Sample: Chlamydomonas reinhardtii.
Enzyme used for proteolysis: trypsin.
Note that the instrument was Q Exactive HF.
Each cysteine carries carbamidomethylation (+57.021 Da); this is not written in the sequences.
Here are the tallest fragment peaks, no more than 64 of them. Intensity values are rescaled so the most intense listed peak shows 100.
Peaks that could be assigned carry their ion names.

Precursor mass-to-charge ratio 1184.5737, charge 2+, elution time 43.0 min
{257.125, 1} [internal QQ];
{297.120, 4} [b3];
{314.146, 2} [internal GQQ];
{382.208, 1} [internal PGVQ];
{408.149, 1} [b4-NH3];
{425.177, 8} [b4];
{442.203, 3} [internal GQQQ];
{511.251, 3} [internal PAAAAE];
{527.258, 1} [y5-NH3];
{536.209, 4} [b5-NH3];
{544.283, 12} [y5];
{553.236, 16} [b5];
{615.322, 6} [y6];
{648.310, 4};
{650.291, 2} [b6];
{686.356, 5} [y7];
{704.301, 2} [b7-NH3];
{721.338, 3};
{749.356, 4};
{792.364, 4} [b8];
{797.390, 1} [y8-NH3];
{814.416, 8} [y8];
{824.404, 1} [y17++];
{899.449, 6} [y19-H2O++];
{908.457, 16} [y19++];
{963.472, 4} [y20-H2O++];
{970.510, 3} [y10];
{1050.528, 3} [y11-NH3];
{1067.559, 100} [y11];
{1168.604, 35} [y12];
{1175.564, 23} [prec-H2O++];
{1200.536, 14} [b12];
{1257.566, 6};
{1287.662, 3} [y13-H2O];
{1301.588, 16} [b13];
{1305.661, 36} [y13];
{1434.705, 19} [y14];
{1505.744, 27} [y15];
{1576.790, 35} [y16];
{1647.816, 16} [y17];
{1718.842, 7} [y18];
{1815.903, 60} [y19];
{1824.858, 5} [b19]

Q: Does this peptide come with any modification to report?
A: Modified: yes (cyclisation to pyroglutamate on the N-terminus).

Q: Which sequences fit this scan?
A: (pyro)-QGQQQPAAAAEHTPGVQAAPTGNR
Assignment confidence: 99%

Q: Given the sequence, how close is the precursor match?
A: The calculated m/z comes out at 1184.5731, for an error of +0.5 ppm.

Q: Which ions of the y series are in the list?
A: y5, y6, y7, y8, y10, y11, y12, y13, y14, y15, y16, y17, y18 and y19.

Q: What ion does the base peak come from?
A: m/z 1067.559 is identified as y11, representing the last 11 residues (PGVQAAPTGNR), charge 1+.

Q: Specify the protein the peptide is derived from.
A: Uncharacterized protein (CHLRE_06g278102v5, A0A2K3DNW4), residues 169 to 192.